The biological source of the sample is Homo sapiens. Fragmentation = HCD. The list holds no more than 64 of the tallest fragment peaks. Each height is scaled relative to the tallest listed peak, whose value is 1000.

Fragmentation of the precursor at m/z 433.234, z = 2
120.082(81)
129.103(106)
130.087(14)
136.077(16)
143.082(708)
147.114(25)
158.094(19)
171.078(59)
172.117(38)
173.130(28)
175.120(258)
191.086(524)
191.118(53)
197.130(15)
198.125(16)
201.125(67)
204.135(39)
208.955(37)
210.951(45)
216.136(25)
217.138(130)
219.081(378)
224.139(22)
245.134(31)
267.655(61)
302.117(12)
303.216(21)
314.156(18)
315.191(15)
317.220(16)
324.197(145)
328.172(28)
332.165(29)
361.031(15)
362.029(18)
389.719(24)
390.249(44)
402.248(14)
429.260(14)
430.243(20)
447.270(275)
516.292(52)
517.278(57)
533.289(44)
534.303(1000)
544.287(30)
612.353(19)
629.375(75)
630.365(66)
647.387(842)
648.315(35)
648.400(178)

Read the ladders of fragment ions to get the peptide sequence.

Taking the precursor at m/z 433.234 with its charge of 2+, we get a neutral mass of 864.453 Da.

From the C-terminus, the y series, with water plus one proton (19.018) as its origin:
y1 175.120: +156.102 = R
y2 303.216: +128.096 = K
y3 390.249: +87.033 = S
y4 447.270: +57.021 = G
y5 534.303: +87.033 = S
y6 647.387: +113.084 = L/I
Remaining mass between the last y ion and MH+: 218.07 = possibly A + M(+15.99), or M + S (order not shown)

b series | from N-terminus | start H+ (1.007):
b2 219.081: +218.074 = possibly A + M(+15.99), or M + S (order not shown)
b3 332.165: +113.084 = L/I

These singly charged ions give only part of the sequence: <gap 218.074>LSGSKR. Leu and Ile weigh the same, so both are written L.

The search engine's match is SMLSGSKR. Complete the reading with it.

218.074 Da is SM, whose residues add up to 218.073.
Its calculated mass is 864.449 Da, and the precursor gives 864.453.

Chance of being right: 0.99
Peak identities: 175.120: y1, 303.216: y2, 390.249: y3, 447.270: y4, 224.139: y4++, 534.303: y5, 267.655: y5++, 647.387: y6, 324.197: y6++, 389.719: y7++, 219.081: b2, 332.165: b3, 158.094: y1-NH3, 429.260: y4-H2O, 430.243: y4-NH3, 516.292: y5-H2O, 517.278: y5-NH3, 629.375: y6-H2O, 630.365: y6-NH3, 315.191: y6-H2O++, 314.156: b3-H2O, 191.086: a2, 173.130: int(LS-CO), 198.125: int(SK-H2O), 201.125: int(LS), 216.136: int(SK), 217.138: int(ML-CO), 245.134: int(ML)